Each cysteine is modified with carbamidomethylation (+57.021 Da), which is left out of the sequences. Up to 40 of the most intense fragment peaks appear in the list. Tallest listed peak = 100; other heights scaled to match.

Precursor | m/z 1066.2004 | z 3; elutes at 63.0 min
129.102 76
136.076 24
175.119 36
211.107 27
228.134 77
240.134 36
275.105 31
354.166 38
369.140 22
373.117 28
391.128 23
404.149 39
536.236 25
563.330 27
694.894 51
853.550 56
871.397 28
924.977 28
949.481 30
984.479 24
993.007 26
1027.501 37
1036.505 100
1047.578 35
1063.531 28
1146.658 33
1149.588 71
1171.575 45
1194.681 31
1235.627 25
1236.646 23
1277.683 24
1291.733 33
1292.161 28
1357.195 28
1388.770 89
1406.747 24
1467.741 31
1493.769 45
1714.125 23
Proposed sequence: VQEQELKSEFEQN(+0.98)LSEKLSEQELQFR
Estimated confidence: 30%
Other possibilities: VQEQELKSEFEQ(+0.98)NLSEKLSEQELQFR (30%); VQEQELKSEFEQNLSEKLSEQELQFR isolated at M+1 (30%)
Organism: Homo sapiens
Interpreted peaks, assuming the first: 1036.505 is y8+, 228.134 is b2+, 1149.588 is y9+, 1171.575 is y19++, 1493.769 is y12+, 175.119 is y1+, 949.481 is y7+, 1063.531 is y17++, 1292.161 is y21++, 563.330 is y4+, 211.107 is b2-NH3+, 1235.627 is y20++, 1406.747 is y11+, 1277.683 is y10+

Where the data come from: Organism of origin: Homo sapiens. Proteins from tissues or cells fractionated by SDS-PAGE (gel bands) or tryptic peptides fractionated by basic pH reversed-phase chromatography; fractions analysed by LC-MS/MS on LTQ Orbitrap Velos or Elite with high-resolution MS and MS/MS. Sample details: clinical group: histologically normal; time: fetal; material: ovary; extract: basic reversed-phase peptide fractionation; method: basic reversed-phase fractionation, LTQ Orbitrap Elite; fraction: 08. The digest was prepared with trypsin. Acquired with HCD fragmentation.